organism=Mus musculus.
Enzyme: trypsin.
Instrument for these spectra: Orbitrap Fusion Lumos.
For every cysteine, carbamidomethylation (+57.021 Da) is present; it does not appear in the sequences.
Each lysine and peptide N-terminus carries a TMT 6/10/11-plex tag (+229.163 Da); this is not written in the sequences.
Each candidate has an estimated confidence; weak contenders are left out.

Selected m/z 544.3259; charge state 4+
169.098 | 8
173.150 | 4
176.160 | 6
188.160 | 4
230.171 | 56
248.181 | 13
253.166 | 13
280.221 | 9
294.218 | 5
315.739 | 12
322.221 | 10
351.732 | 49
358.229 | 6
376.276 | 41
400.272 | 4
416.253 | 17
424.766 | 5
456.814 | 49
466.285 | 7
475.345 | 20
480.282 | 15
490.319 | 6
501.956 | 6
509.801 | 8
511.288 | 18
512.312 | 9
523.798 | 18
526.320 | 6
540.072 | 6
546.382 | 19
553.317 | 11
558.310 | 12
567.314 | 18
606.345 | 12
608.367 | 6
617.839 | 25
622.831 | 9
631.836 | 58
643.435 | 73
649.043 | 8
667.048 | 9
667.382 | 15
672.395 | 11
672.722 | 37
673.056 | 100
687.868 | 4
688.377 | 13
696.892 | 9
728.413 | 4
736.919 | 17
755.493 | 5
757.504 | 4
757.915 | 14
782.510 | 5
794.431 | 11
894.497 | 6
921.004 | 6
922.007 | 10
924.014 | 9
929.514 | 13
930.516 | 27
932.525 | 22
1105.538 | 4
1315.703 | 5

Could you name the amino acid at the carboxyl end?
K, that is, lysine.

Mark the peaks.
376.276 y1
475.345 y2
546.382 y3
643.435 y4
322.221 y4 2+
400.272 y5 2+
456.814 y6 2+
608.367 y9 2+
672.395 y10 2+
736.919 y11 2+
794.431 y12 2+
294.218 b1 2+
351.732 b2 2+
416.253 b3 2+
480.282 b4 2+
523.798 b5 2+
567.314 b6 2+
631.836 b7 2+
688.377 b8 2+
511.288 b9 3+
782.510 y5-NH3
558.310 b6-H2O 2+
622.831 b7-H2O 2+
757.915 b9-NH3 2+
540.072 prec-NH3 4+
169.098 internal PA
230.171 tag ion

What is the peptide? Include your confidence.
KDEQSSELRPAVK
Confidence: 0.99
Also possible: none

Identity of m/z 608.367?
mz=608.367; ion=y9 2+; description=the last 9 residues (SSELRPAVK), charge 2+